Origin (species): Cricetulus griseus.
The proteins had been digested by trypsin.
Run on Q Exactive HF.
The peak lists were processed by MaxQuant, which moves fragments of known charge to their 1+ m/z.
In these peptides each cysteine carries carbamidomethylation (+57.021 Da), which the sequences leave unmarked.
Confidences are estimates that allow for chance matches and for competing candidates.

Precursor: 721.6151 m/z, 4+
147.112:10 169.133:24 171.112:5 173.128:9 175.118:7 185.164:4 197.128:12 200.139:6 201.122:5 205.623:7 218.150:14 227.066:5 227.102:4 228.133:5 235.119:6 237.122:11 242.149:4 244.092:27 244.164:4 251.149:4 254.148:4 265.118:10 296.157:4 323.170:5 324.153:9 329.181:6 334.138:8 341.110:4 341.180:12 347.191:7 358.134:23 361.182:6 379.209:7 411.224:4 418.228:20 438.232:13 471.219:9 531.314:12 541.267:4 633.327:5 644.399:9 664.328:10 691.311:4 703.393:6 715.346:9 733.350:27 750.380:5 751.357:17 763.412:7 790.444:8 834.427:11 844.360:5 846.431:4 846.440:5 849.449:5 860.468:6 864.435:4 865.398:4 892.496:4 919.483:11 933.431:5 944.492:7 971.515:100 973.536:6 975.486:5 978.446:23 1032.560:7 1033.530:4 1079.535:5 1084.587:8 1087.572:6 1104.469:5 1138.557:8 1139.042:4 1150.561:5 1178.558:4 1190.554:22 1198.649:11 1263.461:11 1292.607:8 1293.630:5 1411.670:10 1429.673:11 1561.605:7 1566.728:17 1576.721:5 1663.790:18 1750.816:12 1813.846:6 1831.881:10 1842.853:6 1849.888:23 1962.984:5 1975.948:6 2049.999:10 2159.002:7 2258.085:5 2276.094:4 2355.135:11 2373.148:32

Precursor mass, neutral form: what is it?
Neutral mass = 4 × (m/z − 1.00728) = 2882.431 Da.

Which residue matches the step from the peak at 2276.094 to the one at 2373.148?
The distance between the peaks is 97.054, which fits the residue mass of proline (P), 97.053.

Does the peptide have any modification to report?
The answer is no.

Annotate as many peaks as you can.
2373.15	y22
1849.89	y17
418.23	y4
1663.79	y15
1566.73	y14
218.15	y2
438.23	internal PVGSP
531.31	y5
341.18	internal PVGS
1750.82	y16
2355.14	y22-H2O
1429.67	y13
834.43	b9
2050.00	y19
147.11	y1
1831.88	y17-H2O
1411.67	y13-H2O
324.15	internal PPE
715.35	y13++
644.40	y6
1138.56	y21++
1292.61	y12
347.19	y3
200.14	y2-H2O
329.18	y3-H2O
860.47	y8
201.12	y2-NH3
975.49	y9
1962.98	y18
171.11	b2
2258.09	y21-H2O
846.43	b25+++
2276.09	y21
1178.56	y22-NH3++
254.15	internal PVG

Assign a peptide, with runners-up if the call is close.
- GLPVGSPPESIVSPHHTSEDSELIAEAK, 0.99

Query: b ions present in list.
b2, b9 and b25.